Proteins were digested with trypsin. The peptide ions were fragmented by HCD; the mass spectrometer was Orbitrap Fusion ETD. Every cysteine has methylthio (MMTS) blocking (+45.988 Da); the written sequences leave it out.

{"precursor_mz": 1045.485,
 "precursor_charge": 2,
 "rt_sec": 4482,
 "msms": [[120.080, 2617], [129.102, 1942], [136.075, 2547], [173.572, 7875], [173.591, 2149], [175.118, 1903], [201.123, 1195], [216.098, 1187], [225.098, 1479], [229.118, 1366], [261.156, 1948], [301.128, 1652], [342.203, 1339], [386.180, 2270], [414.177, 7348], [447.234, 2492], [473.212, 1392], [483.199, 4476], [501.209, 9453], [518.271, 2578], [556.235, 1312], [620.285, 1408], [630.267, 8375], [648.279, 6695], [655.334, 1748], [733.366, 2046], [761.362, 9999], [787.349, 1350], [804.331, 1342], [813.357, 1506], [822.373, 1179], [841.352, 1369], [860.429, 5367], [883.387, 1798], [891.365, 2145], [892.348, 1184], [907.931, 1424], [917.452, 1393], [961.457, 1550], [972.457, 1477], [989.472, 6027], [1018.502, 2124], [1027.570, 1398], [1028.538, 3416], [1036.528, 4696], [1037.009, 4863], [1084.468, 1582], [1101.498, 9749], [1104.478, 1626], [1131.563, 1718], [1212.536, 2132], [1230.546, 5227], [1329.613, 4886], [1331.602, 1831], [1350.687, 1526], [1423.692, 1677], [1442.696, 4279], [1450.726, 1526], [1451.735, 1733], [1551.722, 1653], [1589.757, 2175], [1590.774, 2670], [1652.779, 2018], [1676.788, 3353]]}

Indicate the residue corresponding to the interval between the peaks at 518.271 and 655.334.
The observed gap, 137.063, agrees with the residue mass of histidine (H), 137.059.

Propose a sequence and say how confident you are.
[+42.0106]-AYHSFLVEPISCHAWNK
Chance of being right: 0.99

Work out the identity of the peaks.
761.362	b6
1101.498	y9
501.209	b4
630.267	b5-H2O
414.177	b3
648.279	b5
989.472	b8
860.429	b7
1230.546	y10
1329.613	y11
483.199	b4-H2O
1442.696	y12
1676.788	y14
1590.774	y13 isotope
120.080	F immonium
518.271	y4
136.075	Y immonium
447.234	y3
386.180	a3
1589.757	y13
891.365	y7
1212.536	y10-H2O
733.366	a6
261.156	y2
129.102	y1-H2O
655.334	y5
301.128	internal YH
1084.468	y9-NH3
813.357	b14-H2O^2
225.098	internal HS
620.285	a5
473.212	a4
229.118	internal VE
804.331	y6
342.203	internal LVE
201.123	internal IS
822.373	b14^2

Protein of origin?
Actin-related protein 2/3 complex subunit 1B (Arpc1b, Q9WV32), residues 2 to 18; the same sequence is also encoded elsewhere (other genes: 1).